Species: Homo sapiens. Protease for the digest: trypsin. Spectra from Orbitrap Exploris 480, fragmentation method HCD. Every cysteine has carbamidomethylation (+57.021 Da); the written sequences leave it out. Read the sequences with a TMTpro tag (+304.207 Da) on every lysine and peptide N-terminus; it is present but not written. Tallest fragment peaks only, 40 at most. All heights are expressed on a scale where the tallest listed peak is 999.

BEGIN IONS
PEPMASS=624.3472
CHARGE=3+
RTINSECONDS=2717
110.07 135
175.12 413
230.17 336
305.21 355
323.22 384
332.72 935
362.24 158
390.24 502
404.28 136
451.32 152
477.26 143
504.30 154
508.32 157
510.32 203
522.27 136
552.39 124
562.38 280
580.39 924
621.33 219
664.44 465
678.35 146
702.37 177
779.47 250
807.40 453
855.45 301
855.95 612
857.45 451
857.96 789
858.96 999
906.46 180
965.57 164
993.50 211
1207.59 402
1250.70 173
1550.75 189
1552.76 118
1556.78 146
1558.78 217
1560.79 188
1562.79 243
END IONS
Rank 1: GCVGEVSVN[Deamidated]GKR
Match confidence: 0.99
Chemical formula: C66[13C]14H137N19[15N]4O25S
Precursor mass error: -1.6 ppm
Explained intensity: 41%
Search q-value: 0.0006
Source protein: Basement membrane-specific heparan sulfate proteoglycan core protein (HSPG2, P98160)
Residues the ladder does not order: G10-K11
Peak assignments: 175.12 is y(1), 305.21 is intact tag, 332.72 is y(3)++, 362.24 is b(1), 390.24 is y(4)++, 522.27 is b(2), 621.33 is b(3), 664.44 is y(3), 678.35 is b(4), 779.47 is y(4), 807.40 is b(5), 906.46 is b(6), 965.57 is y(6), 993.50 is b(7), 1207.59 is b(9), 1250.70 is y(9)